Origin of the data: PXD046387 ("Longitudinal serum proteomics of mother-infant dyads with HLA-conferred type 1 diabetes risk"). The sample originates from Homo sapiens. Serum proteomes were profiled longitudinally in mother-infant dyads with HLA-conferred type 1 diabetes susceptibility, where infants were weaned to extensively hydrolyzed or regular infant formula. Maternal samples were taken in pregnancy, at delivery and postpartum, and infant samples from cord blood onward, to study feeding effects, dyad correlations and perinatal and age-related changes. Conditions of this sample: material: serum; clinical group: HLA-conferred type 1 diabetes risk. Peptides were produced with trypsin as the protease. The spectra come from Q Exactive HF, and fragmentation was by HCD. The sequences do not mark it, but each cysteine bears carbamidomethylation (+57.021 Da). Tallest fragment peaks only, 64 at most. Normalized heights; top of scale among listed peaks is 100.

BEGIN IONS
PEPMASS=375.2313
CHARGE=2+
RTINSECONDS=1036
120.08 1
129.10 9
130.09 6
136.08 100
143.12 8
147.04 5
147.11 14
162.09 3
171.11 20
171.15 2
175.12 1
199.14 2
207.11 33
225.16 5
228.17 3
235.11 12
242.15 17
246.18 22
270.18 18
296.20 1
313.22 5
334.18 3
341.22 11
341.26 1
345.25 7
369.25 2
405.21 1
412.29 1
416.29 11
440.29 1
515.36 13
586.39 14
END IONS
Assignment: YAVAVVK (99%)
Precursor error: -0.4 ppm
Explained intensity: 92%
Cleavages seen: 6 of 6
Residues whose order the peaks leave open: none
Peak assignments: 147.11 y1, 246.18 y2, 345.25 y3, 416.29 y4, 515.36 y5, 586.39 y6, 235.11 b2, 334.18 b3, 129.10 y1-H2O, 130.09 y1-NH3, 228.17 y2-H2O, 207.11 a2, 143.12 int AV-CO, 171.11 int AV, 171.15 int VV-CO, 199.14 int VV, 242.15 int AVA, 270.18 int VAV, 341.22 int AVAV, 369.25 int VAVV, 136.08 imm(Y)